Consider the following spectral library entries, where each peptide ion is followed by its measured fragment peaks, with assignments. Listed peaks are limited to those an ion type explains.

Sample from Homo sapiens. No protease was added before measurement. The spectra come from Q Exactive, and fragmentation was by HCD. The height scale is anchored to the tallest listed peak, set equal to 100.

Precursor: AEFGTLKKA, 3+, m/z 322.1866
• 74.061 (9) = T immonium
• 84.045 (13) = E-H2O immonium
• 84.081 (38) = K-NH3 immonium
• 86.097 (100) = L/I immonium
• 90.055 (7) = y1
• 102.055 (34) = E immonium
• 120.081 (63) = F immonium
• 173.092 (52) = a2
• 201.087 (17) = b2
• 218.150 (12) = y2
• 300.198 (6) = y6-H2O++
• 309.203 (9) = y6++
• 346.245 (8) = y3
• 373.731 (9) = y7-H2O++
• 382.737 (27) = y7++
• 429.244 (7) = b8-H2O++
• 438.253 (22) = b8++
• 459.331 (5) = y4
• 560.377 (7) = y5
• 617.397 (21) = y6
Confidence in the match: confident, 99%

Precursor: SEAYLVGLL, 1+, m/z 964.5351
• 72.082 (15) = V immonium
• 86.097 (59) = L/I immonium
• 136.076 (20) = Y immonium
• 217.082 (18) = b2
• 270.181 (23) = LVG internal
• 288.119 (91) = b3
• 348.191 (52) = AYL internal
• 364.150 (13) = EAY internal
• 383.264 (16) = y4-H2O
• 401.277 (19) = y4
• 423.187 (38) = a4
• 433.172 (51) = b4-H2O
• 447.261 (30) = AYLV internal
• 451.182 (91) = b4
• 536.272 (45) = a5
• 546.256 (88) = b5-H2O
• 564.266 (100) = b5
• 635.338 (20) = a6
• 645.323 (37) = b6-H2O
• 663.333 (41) = b6
• 692.360 (18) = a7
• 702.345 (35) = b7-H2O
• 720.355 (46) = b7
• 815.429 (15) = b8-H2O
• 833.440 (19) = b8
Confidence in the match: confident, 99%

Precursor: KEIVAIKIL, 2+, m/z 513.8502
• 72.081 (59) = V immonium
• 84.045 (4) = E-H2O immonium
• 84.081 (47) = K-NH3 immonium
• 86.097 (100) = L/I immonium
• 101.108 (5) = a1
• 102.055 (5) = E immonium
• 132.102 (16) = y1
• 240.134 (16) = b2-H2O
• 245.186 (16) = y2
• 258.145 (8) = b2
• 371.231 (6) = b3
• 373.281 (7) = y3
• 439.298 (9) = b8-H2O++
• 439.793 (7) = b8-NH3++
• 448.303 (17) = b8++
• 541.335 (7) = b5
• 654.418 (26) = b6
• 656.468 (4) = y6
• 769.559 (4) = y7
• 782.511 (14) = b7
• 898.598 (4) = y8
Confidence in the match: confident, 99%